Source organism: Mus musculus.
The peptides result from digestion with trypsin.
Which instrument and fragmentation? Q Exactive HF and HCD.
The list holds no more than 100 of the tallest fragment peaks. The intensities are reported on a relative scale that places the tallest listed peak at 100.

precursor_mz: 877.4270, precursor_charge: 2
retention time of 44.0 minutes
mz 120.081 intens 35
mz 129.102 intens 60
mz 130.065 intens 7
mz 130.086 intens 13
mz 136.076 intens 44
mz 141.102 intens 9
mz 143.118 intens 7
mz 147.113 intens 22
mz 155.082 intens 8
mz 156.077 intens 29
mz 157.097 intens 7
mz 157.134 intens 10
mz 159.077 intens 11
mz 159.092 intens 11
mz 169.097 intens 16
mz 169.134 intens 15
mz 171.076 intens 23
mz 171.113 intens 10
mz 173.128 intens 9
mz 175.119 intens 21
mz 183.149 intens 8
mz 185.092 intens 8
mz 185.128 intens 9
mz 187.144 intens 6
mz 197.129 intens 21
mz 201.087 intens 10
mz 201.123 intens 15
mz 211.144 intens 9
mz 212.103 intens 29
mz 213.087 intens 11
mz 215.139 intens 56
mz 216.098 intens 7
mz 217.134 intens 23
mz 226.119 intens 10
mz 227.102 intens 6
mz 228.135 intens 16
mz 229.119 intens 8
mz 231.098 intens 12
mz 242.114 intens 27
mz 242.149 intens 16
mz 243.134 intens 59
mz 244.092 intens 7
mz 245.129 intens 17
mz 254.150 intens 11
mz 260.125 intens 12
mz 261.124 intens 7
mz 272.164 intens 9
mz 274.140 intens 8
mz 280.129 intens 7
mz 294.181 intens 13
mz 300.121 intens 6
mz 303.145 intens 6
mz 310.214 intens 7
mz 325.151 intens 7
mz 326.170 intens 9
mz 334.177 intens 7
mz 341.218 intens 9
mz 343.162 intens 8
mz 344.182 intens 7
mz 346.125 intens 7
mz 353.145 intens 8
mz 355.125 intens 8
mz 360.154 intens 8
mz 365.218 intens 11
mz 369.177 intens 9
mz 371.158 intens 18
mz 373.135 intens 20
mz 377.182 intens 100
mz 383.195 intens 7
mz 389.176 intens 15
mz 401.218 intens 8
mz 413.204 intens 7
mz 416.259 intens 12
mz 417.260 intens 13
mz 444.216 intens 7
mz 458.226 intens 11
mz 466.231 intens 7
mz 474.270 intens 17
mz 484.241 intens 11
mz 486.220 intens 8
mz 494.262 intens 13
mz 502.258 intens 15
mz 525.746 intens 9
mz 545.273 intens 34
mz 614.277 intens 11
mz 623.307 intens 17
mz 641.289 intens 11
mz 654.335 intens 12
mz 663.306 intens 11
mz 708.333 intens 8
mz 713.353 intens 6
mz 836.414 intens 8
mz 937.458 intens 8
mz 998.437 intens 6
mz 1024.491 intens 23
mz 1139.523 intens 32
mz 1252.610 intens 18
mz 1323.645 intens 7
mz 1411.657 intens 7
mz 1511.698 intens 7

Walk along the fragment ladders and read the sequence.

Converting the precursor at m/z 877.4270 (2+) to neutral mass gives 1752.839 Da.

y-ion ladder, read starting at the C-terminus, from H2O plus a proton (19.018):
y1 147.113: +128.095 = K
y2 294.181: +147.068 = F
y3 365.218: +71.037 = A
y4 494.262: +129.044 = E
y5 623.307: +129.045 = E
y7 836.414: +213.107 = possibly G + R, or N + V (order not shown)
y8 937.458: +101.044 = T
y9 1024.491: +87.033 = S
y10 1139.523: +115.032 = D
y11 1252.610: +113.087 = L/I
y12 1323.645: +71.035 = A
From the final y ion to the full peptide (MH+): 430.20 = residues not identified by this step

b series read N-terminus first; origin at a proton (1.007):
b2 243.134: +242.127 = possibly E + L/I, or K + N (order not shown)
b3 344.182: +101.048 = T

Given the precursor mass, the b ion at 344.182 and the y ion at 1323.645 break bonds that are 87.03 apart: S

Result: (242.127 Da)TSALDST(213.107 Da)EEAFK, incomplete where a mass is shown. L = Leu or Ile.

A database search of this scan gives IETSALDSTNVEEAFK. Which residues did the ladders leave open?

IE accounts for the 242.127 gap (calc. 242.127).
NV accounts for the 213.107 gap (calc. 213.111).
The peptide's calculated mass is 1752.842 Da.

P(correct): 99%
Fragment ions: 120.08 [F immonium], 129.10 [y1-H2O], 130.09 [y1-NH3], 147.11 [y1], 215.14 [a2], 242.11 [int. TSA-H2O], 243.13 [b2], 260.13 [int. TSA], 294.18 [y2], 325.15 [int. NVE-H2O], 326.17 [b3-H2O], 343.16 [int. NVE], 344.18 [b3], 365.22 [y3], 413.20 [b4-H2O], 484.24 [b5-H2O], 494.26 [y4], 623.31 [y5], 836.41 [y7], 937.46 [y8], 1024.49 [y9], 1139.52 [y10], 1252.61 [y11], 1323.65 [y12]